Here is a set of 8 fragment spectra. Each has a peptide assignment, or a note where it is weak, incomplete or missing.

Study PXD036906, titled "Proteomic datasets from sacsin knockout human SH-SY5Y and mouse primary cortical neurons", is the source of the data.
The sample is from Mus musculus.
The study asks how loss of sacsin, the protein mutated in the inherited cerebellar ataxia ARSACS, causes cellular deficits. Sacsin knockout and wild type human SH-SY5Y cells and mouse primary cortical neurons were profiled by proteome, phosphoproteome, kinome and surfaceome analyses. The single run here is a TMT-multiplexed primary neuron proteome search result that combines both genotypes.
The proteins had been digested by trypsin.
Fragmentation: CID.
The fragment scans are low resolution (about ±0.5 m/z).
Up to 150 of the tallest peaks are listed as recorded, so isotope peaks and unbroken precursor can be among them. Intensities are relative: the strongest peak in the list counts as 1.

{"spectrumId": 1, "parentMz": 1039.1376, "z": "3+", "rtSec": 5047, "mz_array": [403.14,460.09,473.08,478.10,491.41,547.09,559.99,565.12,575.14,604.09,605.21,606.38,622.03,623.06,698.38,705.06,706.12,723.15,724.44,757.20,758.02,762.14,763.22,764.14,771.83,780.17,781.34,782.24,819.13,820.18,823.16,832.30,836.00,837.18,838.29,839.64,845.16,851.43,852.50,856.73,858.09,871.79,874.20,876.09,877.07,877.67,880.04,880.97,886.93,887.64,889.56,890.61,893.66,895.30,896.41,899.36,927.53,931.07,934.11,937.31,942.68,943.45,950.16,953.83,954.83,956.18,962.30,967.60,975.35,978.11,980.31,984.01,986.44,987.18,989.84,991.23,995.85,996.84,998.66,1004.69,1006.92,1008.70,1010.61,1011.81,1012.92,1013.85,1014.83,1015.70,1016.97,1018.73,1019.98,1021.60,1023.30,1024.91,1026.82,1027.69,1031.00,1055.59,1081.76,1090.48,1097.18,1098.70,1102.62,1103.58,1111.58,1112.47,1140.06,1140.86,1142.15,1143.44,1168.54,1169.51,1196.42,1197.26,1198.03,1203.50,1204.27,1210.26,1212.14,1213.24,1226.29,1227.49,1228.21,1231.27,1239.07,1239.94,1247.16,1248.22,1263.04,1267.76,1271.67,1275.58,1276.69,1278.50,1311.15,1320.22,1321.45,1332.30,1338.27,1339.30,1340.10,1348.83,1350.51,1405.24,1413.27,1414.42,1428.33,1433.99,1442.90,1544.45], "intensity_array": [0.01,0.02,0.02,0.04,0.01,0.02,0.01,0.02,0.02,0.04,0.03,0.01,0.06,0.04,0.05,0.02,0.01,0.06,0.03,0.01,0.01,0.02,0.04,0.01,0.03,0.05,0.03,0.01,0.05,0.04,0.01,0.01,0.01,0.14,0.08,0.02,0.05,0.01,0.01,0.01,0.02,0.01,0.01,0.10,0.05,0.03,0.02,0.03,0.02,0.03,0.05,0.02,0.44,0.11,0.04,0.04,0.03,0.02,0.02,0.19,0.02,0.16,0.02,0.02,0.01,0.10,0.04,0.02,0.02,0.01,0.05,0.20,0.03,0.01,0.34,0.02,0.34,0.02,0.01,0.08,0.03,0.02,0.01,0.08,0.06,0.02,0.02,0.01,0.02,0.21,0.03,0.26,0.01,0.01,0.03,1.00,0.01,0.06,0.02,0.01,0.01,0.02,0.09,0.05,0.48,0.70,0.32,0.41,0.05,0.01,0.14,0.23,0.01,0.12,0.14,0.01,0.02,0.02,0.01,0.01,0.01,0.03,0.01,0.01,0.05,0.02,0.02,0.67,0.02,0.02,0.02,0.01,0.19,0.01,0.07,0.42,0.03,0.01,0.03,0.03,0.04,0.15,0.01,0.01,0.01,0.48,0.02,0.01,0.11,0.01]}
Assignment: [TMT6plex]-ESESC[Carbamidomethyl]DC[Carbamidomethyl]LQGFQLTHSLGGGTGSGMGTL
ID confidence: probable
Formula: C124[13C]4H204N35[15N]O48S3
Calculated monoisotopic mass: 3114.3895 Da
Backbone bonds with an ion: 11 of 27
Precursor neutral mass: 3114.391 Da
Fragment assignments:
mz,ion
478.10,y5
565.12,y6
575.14,b3
837.18,y10
838.29,y10 iso1
889.56,y19^2+
937.31,b6
1011.81,b15^2+
1102.62,b17-H2O^2+
1111.58,b17^2+
1140.06,b18^2+
1168.54,b19^2+
1197.26,b20^2+
1227.49,y24^2+

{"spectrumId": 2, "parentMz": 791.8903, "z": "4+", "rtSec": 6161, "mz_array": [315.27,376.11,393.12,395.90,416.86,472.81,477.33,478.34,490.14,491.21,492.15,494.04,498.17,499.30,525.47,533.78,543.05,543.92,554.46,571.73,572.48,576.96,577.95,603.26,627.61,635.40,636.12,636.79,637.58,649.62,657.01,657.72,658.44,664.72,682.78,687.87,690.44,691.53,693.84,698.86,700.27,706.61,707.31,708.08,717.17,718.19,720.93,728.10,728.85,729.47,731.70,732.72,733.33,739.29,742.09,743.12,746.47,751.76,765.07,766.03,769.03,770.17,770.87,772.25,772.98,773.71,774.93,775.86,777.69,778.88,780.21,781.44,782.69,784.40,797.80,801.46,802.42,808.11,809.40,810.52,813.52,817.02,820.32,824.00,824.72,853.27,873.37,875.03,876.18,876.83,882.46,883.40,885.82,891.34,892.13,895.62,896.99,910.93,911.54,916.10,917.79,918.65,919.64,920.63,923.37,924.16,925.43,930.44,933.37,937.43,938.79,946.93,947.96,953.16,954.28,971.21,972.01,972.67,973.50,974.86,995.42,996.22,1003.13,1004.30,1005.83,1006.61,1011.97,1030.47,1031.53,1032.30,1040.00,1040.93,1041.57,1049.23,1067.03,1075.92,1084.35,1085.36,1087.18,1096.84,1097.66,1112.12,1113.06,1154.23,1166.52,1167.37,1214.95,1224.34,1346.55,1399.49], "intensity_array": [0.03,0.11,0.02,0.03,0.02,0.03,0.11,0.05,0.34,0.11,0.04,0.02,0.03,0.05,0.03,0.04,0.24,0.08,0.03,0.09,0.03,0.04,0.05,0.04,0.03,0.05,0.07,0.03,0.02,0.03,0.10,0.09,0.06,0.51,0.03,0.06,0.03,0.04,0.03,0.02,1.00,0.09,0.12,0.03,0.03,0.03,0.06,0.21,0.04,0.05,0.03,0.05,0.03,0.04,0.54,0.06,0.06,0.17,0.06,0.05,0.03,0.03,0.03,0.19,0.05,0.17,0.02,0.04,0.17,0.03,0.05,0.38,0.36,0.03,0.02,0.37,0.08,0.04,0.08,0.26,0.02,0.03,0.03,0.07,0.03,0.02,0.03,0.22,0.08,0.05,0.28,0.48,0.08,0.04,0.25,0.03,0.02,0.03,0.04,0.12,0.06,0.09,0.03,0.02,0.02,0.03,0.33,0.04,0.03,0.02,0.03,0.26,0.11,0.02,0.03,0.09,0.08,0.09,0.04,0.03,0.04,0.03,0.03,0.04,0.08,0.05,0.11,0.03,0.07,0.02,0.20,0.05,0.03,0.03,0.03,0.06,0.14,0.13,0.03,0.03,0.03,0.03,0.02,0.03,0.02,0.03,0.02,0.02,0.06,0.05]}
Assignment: [TMT6plex]-YTN[Deamidated]LSYIGEGAYGMVC[Carbamidomethyl]SAYDNLNK[TMT6plex] selected as M+2
ID confidence: probable
Formula: C134[13C]8H214N30[15N]2O45S2
Calculated monoisotopic mass: 3161.5091 Da
Backbone bonds with an ion: 10 of 23
Precursor neutral mass: 3163.532 Da (M+2 peak)
Fragment assignments:
mz,ion
376.11,y1
490.14,y2
491.21,y2 iso1
700.27,b11^2+ or y4-NH3
781.44,a5 or b12^2+
809.40,b5
810.52,b13^2+
882.46,y13^2+
925.43,b15^2+
946.93,y15^2+
972.67,b6
973.50,b6 iso1
1005.83,b16^2+
1084.35,b18^2+

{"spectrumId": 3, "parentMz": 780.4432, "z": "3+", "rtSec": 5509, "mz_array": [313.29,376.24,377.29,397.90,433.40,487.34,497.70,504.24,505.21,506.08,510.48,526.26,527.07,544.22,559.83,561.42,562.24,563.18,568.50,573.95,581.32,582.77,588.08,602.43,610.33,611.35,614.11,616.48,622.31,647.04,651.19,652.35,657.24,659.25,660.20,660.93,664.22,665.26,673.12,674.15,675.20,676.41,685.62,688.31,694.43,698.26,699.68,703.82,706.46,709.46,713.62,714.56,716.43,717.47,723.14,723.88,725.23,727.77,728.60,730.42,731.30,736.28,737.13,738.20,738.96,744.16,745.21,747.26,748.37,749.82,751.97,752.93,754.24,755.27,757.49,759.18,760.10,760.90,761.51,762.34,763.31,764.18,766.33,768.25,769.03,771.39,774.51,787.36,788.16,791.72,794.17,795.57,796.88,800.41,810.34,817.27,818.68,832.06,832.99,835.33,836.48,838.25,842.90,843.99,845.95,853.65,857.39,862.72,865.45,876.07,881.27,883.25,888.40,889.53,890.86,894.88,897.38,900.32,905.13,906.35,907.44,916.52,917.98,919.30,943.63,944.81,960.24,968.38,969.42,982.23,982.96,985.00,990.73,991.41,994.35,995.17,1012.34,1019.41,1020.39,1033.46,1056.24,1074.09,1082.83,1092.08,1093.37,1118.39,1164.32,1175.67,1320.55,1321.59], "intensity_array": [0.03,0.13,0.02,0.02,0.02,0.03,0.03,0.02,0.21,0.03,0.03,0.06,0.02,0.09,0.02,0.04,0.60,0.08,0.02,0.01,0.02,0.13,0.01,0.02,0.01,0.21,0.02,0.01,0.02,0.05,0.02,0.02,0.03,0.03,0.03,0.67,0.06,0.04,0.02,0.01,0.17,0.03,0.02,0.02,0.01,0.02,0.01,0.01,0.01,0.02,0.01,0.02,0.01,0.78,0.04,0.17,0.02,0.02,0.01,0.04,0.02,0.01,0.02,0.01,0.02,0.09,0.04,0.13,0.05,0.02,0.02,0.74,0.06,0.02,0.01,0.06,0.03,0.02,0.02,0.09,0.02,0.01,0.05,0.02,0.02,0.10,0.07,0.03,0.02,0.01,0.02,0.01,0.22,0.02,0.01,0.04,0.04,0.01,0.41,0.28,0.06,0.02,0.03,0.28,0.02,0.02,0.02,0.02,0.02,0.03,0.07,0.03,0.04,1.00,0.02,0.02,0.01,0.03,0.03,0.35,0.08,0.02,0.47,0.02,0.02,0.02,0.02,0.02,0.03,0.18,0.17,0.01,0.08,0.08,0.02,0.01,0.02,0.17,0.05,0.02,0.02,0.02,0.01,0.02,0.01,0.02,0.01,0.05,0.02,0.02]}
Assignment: [TMT6plex]-VSH[Carbamidomethyl]ALAEGLGVIAC[Carbamidomethyl]IGEK[TMT6plex]
ID confidence: likely
Precursor neutral mass: 2338.308 Da
Fragment assignments:
mz,ion
376.24,y1
377.29,y1 iso1
505.21,y2
506.08,y2 iso1
544.22,y3-H2O
562.24,y3
563.18,y3 iso1
582.77,b9^2+
611.35,b10^2+
660.93,b11^2+
675.20,y4
717.47,b12^2+
752.93,b13^2+
832.99,b14^2+
835.33,y5
836.48,y5 iso1
888.40,y6-H2O
889.53,b15^2+
906.35,y6
907.44,y6 iso1
917.98,b16^2+
982.23,b17^2+
994.35,b7
995.17,b7 iso1
1019.41,y7
1020.39,y7 iso1
1175.67,y9

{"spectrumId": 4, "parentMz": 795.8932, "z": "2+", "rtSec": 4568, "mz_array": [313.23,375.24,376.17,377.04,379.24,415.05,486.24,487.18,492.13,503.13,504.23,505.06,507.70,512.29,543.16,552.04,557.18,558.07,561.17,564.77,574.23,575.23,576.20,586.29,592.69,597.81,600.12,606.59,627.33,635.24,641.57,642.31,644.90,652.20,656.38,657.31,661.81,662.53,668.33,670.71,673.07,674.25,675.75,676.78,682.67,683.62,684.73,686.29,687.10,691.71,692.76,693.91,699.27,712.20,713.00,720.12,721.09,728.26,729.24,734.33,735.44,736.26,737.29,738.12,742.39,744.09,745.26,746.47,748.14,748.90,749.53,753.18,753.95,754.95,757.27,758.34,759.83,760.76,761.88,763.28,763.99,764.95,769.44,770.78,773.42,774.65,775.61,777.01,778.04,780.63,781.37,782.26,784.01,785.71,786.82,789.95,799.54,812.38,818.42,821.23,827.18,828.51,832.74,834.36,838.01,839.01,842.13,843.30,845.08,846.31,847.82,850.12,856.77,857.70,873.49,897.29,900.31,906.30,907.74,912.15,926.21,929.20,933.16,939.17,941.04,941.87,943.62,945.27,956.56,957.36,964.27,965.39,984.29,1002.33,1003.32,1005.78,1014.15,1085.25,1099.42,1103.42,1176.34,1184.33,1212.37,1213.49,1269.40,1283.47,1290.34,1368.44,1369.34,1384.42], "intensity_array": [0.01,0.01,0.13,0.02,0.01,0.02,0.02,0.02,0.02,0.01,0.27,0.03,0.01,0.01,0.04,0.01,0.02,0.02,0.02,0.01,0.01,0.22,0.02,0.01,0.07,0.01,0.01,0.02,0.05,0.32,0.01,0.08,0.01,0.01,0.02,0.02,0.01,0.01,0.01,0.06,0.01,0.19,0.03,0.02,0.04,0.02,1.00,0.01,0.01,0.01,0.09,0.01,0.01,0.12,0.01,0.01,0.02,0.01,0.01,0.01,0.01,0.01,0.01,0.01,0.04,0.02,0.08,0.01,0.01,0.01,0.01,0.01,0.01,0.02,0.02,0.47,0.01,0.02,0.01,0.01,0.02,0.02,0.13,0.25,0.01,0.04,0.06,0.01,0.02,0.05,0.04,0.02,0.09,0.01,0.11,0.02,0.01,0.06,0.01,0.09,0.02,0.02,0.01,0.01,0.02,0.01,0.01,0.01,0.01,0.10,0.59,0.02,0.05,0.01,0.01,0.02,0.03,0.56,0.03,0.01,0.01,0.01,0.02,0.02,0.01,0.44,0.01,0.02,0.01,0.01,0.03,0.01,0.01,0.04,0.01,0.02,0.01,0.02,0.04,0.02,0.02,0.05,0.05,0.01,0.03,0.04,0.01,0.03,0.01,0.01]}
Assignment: [TMT6plex]-ANPDPNTC[Carbamidomethyl]LGVFG
ID confidence: probable
Formula: C66[13C]4H108N17[15N]O22S
Calculated monoisotopic mass: 1589.7711 Da
Backbone bonds with an ion: 2 of 12
Protein match: Transformer-2 protein homolog alpha (Tra2a, Q6PFR5)
Residues: 111-123
Precursor neutral mass: 1589.772 Da
Fragment assignments:
mz,ion
627.33,b4
786.82,p-H2O^2+
821.23,b6-NH3
1099.42,b8

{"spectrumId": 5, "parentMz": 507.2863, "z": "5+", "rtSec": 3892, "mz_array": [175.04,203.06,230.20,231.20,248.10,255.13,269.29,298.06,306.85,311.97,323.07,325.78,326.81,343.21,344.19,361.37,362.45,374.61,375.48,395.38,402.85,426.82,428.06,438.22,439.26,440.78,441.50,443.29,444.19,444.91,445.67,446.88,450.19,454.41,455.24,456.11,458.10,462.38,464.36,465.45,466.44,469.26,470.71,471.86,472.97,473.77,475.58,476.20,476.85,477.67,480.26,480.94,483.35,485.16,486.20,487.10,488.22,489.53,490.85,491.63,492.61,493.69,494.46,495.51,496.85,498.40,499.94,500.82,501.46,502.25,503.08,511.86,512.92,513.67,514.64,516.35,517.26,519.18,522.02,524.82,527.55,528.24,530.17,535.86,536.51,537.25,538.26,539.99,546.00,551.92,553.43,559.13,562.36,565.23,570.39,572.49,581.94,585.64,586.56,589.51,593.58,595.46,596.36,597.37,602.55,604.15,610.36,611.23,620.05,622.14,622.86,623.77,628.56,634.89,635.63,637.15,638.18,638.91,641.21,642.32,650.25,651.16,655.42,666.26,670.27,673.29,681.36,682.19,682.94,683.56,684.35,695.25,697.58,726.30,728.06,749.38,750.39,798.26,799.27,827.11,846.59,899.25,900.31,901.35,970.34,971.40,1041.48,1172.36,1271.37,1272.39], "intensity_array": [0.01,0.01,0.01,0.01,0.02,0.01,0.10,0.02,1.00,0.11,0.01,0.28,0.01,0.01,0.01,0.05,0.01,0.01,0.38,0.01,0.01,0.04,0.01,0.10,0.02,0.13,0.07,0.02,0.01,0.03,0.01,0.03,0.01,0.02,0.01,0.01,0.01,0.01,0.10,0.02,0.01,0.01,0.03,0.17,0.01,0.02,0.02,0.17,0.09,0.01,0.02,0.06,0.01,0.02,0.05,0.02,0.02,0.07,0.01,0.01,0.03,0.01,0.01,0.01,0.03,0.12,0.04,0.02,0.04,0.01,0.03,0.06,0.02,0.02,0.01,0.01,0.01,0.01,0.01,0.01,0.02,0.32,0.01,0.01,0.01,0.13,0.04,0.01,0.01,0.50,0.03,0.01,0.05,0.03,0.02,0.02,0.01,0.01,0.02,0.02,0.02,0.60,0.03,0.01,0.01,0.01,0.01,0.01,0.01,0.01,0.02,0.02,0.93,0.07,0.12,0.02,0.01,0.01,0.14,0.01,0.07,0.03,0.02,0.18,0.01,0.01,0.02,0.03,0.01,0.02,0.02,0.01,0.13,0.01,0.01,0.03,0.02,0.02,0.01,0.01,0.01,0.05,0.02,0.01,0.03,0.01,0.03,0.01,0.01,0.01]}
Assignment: [TMT6plex]-AHVIVMAATNRPN[Deamidated]SIDPALRR
ID confidence: possible
Next best: [TMT6plex]-AHVIVMAATN[Deamidated]RPNSIDPALRR, unlikely
Protein match: Transitional endoplasmic reticulum ATPase (Vcp, Q01853)
Residues: 339-359
Precursor neutral mass: 2531.395 Da
Fragment assignments for the first candidate:
mz,ion
269.29,b3^2+
306.85,y5^2+
325.78,b4^2+
375.48,b5^2+
438.22,b2
439.26,b2 iso1
440.78,b6^2+
464.36,y8^2+
476.20,b7^2+
498.40,y13-H2O^3+ or y4-NH3
511.86,b8^2+
528.24,y14^3+
537.25,b3
538.26,b3 iso1
551.92,y15^3+
570.39,y10^2+
595.46,y16^3+
628.56,y17^3+
641.21,b16^3+
650.25,b4
651.16,b4 iso1
666.26,y18^3+
697.58,b11^2+
749.38,b5

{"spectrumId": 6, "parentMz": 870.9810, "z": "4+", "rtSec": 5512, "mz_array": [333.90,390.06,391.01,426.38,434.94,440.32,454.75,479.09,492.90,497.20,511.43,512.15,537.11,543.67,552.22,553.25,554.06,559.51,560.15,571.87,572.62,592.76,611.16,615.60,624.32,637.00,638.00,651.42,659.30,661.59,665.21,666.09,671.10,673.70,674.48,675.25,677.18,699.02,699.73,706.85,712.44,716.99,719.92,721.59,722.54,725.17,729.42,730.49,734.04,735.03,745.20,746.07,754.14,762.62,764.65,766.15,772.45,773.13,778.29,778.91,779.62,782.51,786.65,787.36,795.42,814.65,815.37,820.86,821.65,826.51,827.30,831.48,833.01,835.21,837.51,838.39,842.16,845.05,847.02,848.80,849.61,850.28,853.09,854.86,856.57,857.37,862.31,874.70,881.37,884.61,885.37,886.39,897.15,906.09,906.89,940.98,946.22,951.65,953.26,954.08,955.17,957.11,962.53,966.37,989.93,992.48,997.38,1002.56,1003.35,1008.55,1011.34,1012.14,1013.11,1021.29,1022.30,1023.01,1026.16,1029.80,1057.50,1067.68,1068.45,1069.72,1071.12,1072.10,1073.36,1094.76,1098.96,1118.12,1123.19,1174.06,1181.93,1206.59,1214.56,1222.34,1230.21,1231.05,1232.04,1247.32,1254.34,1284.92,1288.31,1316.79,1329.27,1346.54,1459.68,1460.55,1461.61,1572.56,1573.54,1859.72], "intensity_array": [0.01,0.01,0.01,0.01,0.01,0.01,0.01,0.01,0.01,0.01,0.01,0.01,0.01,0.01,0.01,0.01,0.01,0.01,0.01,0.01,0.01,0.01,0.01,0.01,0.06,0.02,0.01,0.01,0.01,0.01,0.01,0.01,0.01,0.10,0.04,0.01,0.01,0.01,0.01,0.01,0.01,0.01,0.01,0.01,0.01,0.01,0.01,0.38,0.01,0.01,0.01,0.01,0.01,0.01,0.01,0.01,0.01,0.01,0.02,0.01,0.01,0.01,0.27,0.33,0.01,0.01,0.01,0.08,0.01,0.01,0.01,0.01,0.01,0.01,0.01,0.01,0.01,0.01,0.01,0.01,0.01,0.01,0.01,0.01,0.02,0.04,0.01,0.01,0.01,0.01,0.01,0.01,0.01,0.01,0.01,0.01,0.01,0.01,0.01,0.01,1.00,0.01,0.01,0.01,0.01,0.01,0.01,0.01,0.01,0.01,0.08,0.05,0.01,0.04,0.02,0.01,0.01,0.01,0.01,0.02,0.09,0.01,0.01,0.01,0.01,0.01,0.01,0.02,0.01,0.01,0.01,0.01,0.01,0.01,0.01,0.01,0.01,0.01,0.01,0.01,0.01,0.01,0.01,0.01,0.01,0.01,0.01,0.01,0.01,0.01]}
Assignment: [TMT6plex]-HIADLAGNPEVILPVPAFNVIN[Deamidated]GGSHAGNK[TMT6plex]
ID confidence: possible
Next best: [TMT6plex]-HIADLAGNPEVILPVPAFN[Deamidated]VINGGSHAGNK[TMT6plex], unlikely; [TMT6plex]-HIADLAGNPEVILPVPAFNVINGGSHAGN[Deamidated]K[TMT6plex], unlikely
Precursor neutral mass: 3479.895 Da
Fragment assignments for the first candidate:
mz,ion
624.32,b10^2+
637.00,y17^3+
673.70,b11^2+
730.49,b12^2+
787.36,b13^2+
820.86,y22^3+
857.37,y15^2+
955.17,y17^2+
1011.34,y18^2+
1021.29,b8
1022.30,b8 iso1
1068.45,y19^2+
1118.12,y20^2+

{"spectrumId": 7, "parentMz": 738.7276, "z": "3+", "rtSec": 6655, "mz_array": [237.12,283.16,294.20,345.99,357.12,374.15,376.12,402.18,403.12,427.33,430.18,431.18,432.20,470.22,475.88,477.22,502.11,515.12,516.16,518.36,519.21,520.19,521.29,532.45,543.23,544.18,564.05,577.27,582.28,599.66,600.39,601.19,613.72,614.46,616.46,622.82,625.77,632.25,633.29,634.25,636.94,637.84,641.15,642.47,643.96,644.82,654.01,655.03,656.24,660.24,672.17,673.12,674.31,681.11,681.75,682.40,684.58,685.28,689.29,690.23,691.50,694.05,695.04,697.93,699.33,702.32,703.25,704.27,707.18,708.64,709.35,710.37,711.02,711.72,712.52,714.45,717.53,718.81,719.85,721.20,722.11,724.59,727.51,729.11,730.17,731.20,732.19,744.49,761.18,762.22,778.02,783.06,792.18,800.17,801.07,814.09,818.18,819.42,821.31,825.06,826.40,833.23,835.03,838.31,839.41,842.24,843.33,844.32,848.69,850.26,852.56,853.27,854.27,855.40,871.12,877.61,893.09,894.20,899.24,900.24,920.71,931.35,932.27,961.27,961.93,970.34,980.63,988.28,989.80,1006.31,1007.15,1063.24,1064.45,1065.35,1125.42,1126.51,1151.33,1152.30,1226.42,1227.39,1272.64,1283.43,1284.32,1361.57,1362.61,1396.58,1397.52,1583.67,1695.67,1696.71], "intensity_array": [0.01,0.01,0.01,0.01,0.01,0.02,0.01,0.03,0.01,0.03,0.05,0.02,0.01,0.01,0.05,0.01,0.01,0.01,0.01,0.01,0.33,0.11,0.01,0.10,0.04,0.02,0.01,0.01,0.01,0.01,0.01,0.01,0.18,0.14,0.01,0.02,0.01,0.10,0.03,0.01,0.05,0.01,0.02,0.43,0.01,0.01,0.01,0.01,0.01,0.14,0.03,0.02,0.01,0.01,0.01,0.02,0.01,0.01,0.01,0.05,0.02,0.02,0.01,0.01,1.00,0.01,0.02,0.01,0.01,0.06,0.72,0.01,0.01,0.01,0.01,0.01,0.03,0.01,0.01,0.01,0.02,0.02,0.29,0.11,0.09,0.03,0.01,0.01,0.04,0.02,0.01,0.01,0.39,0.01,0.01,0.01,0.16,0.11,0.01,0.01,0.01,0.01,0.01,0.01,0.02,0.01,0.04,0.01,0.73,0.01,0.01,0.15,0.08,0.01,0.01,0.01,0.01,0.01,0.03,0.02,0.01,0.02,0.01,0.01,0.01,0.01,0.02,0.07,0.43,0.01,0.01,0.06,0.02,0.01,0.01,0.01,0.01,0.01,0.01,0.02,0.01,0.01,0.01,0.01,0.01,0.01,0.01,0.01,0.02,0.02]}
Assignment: [TMT6plex]-SPYLYPLYGLGELPQGFA
ID confidence: probable
Formula: C105[13C]4H157N20[15N]O28
Calculated monoisotopic mass: 2213.1611 Da
Backbone bonds with an ion: 10 of 17
Precursor neutral mass: 2213.161 Da
Fragment assignments:
mz,ion
519.21,y5
520.19,y5 iso1
532.45,b7^2+
613.72,b8^2+
632.25,y6
642.47,b9^2+
690.23,b4
699.33,b10^2+
727.51,b11^2+
761.18,y7
762.22,y7 iso1
792.18,b12^2+
818.18,y8
848.69,b13^2+
853.27,b5
854.27,b5 iso1
931.35,y9
932.27,y9 iso1
988.28,y10
989.80,b16^2+

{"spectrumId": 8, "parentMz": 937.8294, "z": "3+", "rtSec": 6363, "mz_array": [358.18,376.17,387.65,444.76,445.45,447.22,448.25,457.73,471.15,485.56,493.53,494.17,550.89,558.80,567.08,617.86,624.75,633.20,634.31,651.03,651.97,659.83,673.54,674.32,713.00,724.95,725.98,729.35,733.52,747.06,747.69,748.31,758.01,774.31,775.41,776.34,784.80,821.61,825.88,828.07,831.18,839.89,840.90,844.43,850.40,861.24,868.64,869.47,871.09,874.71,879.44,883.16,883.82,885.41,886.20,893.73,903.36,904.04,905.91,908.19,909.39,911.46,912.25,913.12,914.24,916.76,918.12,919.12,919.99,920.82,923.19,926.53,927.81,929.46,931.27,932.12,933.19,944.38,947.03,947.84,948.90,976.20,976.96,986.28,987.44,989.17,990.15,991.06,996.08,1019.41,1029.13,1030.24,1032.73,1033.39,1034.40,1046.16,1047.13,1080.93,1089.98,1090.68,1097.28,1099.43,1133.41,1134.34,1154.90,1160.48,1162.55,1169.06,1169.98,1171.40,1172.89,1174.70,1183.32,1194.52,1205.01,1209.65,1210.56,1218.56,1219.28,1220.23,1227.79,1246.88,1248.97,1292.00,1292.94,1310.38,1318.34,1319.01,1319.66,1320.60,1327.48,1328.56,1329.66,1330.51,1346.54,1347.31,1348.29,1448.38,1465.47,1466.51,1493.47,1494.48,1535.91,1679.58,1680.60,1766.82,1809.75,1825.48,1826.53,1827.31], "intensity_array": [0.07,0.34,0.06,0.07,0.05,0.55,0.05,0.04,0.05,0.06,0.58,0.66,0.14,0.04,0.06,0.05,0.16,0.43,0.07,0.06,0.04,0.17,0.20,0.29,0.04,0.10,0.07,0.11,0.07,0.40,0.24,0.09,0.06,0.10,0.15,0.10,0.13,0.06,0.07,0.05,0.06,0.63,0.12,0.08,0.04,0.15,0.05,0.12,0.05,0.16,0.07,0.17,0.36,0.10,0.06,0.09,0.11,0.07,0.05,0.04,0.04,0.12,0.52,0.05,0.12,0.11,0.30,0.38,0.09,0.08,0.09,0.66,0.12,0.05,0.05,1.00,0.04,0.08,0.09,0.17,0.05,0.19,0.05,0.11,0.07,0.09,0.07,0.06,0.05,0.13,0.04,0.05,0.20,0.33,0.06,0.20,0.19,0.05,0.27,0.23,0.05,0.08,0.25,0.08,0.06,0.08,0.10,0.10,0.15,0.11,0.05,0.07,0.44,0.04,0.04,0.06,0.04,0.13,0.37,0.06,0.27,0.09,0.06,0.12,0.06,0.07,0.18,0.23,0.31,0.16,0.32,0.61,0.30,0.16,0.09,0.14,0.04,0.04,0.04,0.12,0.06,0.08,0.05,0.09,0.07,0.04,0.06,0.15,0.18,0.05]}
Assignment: [TMT6plex]-QIFRPDNFVFGQSGAGNNWAK[TMT6plex]
ID confidence: confident
Formula: C123[13C]8H193N33[15N]2O34
Calculated monoisotopic mass: 2810.4658 Da
Backbone bonds with an ion: 16 of 20
Precursor neutral mass: 2810.466 Da
Fragment assignments:
mz,ion
376.17,y1
447.22,y2
448.25,y2 iso1
471.15,b2
494.17,b6^2+
550.89,b7^2+
633.20,y3
634.31,y3 iso1
659.83,y11^2+
729.35,y4-H2O
747.69,b10^2+
774.31,b4
839.89,b12^2+
861.24,y5
883.82,b13^2+
912.25,b14^2+
918.12,y6
947.84,b15^2+
976.20,b16^2+
986.28,b6
987.44,b6 iso1
989.17,y7
990.15,y7 iso1
1019.41,y17^2+
1033.39,b17^2+
1046.16,y8
1089.98,b18^2+
1133.41,y9
1134.34,y9 iso1
1171.40,y19^2+
1183.32,b19^2+
1218.56,b20^2+ or y20-H2O^2+
1227.79,y20^2+
1318.34,y11
1328.56,b9-H2O
1329.66,b9-H2O iso1
1346.54,b9
1465.47,y12